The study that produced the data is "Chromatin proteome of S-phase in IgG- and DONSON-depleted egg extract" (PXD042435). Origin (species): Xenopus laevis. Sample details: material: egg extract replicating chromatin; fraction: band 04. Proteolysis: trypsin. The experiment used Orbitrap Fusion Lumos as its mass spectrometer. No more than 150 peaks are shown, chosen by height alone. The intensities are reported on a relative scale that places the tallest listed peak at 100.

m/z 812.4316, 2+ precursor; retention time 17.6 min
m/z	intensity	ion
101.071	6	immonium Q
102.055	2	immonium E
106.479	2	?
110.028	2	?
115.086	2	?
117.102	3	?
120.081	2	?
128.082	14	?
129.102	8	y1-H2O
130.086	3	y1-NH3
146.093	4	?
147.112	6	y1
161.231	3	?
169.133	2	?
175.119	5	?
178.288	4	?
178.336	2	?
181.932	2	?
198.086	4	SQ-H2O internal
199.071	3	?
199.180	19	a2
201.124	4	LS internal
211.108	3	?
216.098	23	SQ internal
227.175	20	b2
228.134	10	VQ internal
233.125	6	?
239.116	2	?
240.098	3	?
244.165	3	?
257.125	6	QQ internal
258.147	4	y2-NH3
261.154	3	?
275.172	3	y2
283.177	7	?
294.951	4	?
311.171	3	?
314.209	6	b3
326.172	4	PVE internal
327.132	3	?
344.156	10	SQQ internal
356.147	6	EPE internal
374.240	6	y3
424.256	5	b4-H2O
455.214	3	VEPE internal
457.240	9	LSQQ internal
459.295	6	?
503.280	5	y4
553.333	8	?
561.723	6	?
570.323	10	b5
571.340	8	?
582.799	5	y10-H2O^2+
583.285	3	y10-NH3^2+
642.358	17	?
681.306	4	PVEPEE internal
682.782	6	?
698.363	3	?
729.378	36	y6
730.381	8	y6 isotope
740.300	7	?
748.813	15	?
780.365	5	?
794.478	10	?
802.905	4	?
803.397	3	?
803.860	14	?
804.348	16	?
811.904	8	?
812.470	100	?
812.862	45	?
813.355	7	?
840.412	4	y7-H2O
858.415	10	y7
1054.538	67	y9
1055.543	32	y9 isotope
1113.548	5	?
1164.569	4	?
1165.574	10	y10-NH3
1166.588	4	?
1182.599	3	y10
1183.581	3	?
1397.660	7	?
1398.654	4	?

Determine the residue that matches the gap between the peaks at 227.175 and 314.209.
That is a gap of 87.034, so it matches serine (S) (residue mass 87.032).

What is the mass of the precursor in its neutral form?
1622.849 Da, obtained as 2 × (m/z − 1.00728).

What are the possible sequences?
ILSQQPVEPEEVQK - 0.99

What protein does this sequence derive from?
Zinc finger protein Rlf isoform X1 (rlf.S, A0A1L8H7Z5), residues 174 to 187; number of other genes with the same peptide: 2.

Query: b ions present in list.
b2, b3 and b5.